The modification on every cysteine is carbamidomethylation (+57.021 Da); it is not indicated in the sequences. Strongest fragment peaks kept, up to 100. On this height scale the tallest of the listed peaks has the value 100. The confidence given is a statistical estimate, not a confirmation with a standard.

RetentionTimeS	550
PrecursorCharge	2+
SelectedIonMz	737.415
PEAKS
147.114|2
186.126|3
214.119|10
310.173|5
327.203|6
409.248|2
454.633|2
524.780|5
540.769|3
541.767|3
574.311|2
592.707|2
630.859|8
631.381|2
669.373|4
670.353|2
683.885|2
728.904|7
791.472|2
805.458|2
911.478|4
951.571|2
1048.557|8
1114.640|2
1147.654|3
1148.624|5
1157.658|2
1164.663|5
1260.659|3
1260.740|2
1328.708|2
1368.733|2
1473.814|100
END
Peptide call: NVIVHNKPYVYK (firm, 99%)
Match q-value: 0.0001; Precursor neutral mass: 1472.815 Da
Assigned peaks:
mz,ion
147.114,y(1)
310.173,y(2)
409.248,y(3)
669.373,y(5)
1048.557,y(8)
524.780,y(8)²⁺
574.311,y(9)²⁺
630.859,y(10)²⁺
214.119,b(2)
327.203,b(3)
805.458,b(7)
1164.663,b(10)
186.126,a(2)
728.904,precursor-NH3²⁺
1473.814,precursor

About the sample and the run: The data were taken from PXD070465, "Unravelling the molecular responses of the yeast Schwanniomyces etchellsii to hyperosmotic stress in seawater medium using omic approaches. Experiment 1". Conditions of this sample: organism: Schwanniomyces etchellsii; strain: CECT 11406; material: yeast cells. Proteolysis was carried out with trypsin. Run on TripleTOF 6600+.